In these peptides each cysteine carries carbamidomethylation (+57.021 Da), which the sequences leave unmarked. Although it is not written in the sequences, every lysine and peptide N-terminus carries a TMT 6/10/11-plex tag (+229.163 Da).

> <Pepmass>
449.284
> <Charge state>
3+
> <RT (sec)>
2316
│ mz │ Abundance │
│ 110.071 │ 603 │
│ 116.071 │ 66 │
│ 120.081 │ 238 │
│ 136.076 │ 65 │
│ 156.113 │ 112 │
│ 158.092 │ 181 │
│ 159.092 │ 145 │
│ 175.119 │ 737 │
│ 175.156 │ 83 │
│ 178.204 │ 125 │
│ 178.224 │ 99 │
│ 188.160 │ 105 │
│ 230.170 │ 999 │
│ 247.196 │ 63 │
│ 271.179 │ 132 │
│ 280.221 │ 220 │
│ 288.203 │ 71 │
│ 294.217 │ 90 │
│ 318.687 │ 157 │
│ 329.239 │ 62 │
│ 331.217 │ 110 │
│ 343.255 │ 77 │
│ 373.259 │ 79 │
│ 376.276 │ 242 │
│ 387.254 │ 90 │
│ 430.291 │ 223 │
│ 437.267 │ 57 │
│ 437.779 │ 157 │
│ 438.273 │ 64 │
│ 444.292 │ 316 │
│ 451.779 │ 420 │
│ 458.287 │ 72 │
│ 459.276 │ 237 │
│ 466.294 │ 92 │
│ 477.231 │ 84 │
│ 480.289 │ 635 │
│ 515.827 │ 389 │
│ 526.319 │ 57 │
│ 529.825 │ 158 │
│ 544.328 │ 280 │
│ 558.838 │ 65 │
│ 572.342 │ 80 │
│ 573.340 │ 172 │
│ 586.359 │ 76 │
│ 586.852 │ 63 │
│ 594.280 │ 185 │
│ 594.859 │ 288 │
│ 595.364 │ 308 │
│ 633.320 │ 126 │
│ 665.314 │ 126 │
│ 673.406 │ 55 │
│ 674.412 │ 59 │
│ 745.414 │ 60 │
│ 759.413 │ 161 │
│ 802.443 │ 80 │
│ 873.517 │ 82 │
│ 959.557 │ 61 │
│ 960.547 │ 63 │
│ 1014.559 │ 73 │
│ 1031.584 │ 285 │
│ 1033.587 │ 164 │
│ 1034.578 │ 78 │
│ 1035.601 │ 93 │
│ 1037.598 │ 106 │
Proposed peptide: KWEGVLR, 98%
PTMs: only the fixed ones; Explained intensity: 39%; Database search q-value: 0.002; Organism: Mus musculus; Observed mass: 1344.830 Da; Stretches of unproven order: none
Explained peaks: {"whole tag": 230.170, "y1": 175.119, "b4^2+": 480.289, "b3^2+": 451.779, "y4": 444.292, "y1-NH3": 158.092, "y5": 573.340, "y6": 759.413, "b5^2+": 529.825, "immonium W": 159.092, "y2-NH3": 271.179, "b1^2+": 294.217, "b2^2+": 387.254, "b6^2+": 586.359, "y2": 288.203}

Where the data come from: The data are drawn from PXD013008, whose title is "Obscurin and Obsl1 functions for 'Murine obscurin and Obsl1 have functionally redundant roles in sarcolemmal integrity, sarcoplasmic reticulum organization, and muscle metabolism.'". The sample was sourced from Mus musculus. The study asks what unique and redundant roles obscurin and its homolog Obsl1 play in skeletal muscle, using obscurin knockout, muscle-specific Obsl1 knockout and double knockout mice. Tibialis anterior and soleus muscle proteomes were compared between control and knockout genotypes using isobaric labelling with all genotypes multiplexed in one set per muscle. Whole muscle lysed, acto-myosin removed by precipitation, trypsin digest, isobaric TMT labelling, pooled and fractionated by high pH reverse phase; nano UPLC C18 on Orbitrap with HCD and EThcD fragmentation. Recorded for this sample: run type: fraction series; material: soleus muscle. Protease: trypsin. Instrument and fragmentation method: LTQ Orbitrap Elite, HCD.